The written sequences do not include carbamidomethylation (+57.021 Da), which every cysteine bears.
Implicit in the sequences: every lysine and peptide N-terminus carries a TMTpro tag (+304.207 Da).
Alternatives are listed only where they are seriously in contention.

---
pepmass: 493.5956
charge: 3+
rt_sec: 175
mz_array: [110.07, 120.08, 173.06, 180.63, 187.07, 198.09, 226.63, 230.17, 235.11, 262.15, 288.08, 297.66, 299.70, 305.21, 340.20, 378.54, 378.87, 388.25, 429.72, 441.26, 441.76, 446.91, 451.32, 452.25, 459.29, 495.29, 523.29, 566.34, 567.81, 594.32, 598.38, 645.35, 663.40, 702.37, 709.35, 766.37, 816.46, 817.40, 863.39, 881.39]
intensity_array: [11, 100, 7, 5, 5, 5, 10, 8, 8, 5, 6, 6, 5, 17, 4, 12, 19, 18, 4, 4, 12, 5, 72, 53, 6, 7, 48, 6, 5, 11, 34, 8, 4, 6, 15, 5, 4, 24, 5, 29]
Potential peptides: {"M[Oxidation]AADGDFK": 0.99}
Monoisotopic mass: 1477.7732 Da
Matched intensity: 71%
Bonds covered: 7 of 7
From protein: Galectin-1 (LGALS1, P09382)
Order not fixed by the main ion series: none
Annotation:
* 120.08 = Imm-F
* 451.32 = y1
* 452.25 = b1
* 523.29 = b2
* 598.38 = y2
* 881.39 = b6
* 305.21 = tag ion
* 709.35 = b4
* 594.32 = b3
* 645.35 = b4-CH4SO
* 173.06 = internal DG
* 495.29 = a2
* 459.29 = b2-CH4SO
* 288.08 = internal DGD
* 702.37 = b5-CH4SO
* 187.07 = internal AD
* 299.70 = y2²⁺
* 863.39 = b6-H2O
* 766.37 = b5

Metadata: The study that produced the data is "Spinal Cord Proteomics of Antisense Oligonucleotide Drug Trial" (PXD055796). Sample origin: Homo sapiens. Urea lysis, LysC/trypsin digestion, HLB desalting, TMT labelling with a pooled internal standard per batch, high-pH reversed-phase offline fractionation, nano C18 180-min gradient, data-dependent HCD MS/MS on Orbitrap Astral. Recorded for this sample: run type: fraction series; material: spinal cord tissue; extract: high-pH reversed-phase peptide fraction; fraction: 62. The peptides result from digestion with trypsin. Setup: Orbitrap Astral, HCD.